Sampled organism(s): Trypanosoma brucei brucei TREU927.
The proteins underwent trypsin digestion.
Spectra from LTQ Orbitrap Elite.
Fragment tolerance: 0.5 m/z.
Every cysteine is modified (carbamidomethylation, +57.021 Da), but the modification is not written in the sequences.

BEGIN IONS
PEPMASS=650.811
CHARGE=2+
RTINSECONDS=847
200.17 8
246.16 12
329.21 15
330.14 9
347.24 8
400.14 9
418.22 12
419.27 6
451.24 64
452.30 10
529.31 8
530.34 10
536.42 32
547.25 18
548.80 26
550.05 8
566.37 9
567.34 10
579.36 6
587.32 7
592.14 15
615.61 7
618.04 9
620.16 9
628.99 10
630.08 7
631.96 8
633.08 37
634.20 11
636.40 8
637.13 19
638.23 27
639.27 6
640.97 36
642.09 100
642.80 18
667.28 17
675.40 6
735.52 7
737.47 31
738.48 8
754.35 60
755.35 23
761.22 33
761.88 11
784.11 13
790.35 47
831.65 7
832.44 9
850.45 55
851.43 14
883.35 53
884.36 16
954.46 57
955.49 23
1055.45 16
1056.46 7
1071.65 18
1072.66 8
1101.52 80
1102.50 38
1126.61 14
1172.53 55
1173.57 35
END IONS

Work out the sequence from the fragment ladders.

The neutral mass of the precursor (m/z 650.811, 2+) is 1299.607 Da.

The y ladder begins at 19.018 (water plus a proton) and is read from the C-terminus:
y 451.24: +432.22 = residues not identified by this step
y 566.37: +115.13 = D
y 667.28: +100.91 = T
y 754.35: +87.07 = S
y 883.35: +129.00 = E
y 954.46: +71.11 = A
y 1101.52: +147.06 = F
y 1172.53: +71.01 = A
Taking the last y ion from MH+ leaves 128.08 = K/Q

Series: b; read from: N-terminus; start: a proton (1.007):
b2 200.17: +199.16 = a gap that may be A + K/Q (this step gives no order)
b3 347.24: +147.07 = F
b4 418.22: +70.98 = A
b5 547.25: +129.03 = E
b7 735.52: +188.27 = a gap that may be G + M, or S + T (this step gives no order)
b8 850.45: +114.93 = D
b10 1126.61: +276.16 = a gap that may be E + F, or E + M(+15.99), or L/I + Y (this step gives no order)
Taking water and the last b ion from MH+ leaves 155.99 = R

The steps fix (K/Q)AFAESTD<276.16>R, where a mass stands for residues that they leave open.

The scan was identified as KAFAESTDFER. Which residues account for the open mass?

FE weighs 276.111, for the gap of 276.16.
Peptide mass: 1299.610 Da (calculated).

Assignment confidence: 0.99
Ion assignments: 200.17 b2+ | 329.21 b3-H2O+ | 347.24 b3+ | 418.22 b4+ | 451.24 y3+ | 452.30 y3+ M+1 | 529.31 b5-H2O+ | 530.34 b5-NH3+ | 547.25 b5+ | 566.37 y4+ | 642.09 parent-H2O++ | 667.28 y5+ | 735.52 b7+ | 754.35 y6+ | 755.35 y6+ M+1 | 832.44 b8-H2O+ | 850.45 b8+ | 851.43 b8+ M+1 | 883.35 y7+ | 884.36 y7+ M+1 | 954.46 y8+ | 955.49 y8+ M+1 | 1101.52 y9+ | 1102.50 y9+ M+1 | 1126.61 b10+ | 1172.53 y10+ | 1173.57 y10+ M+1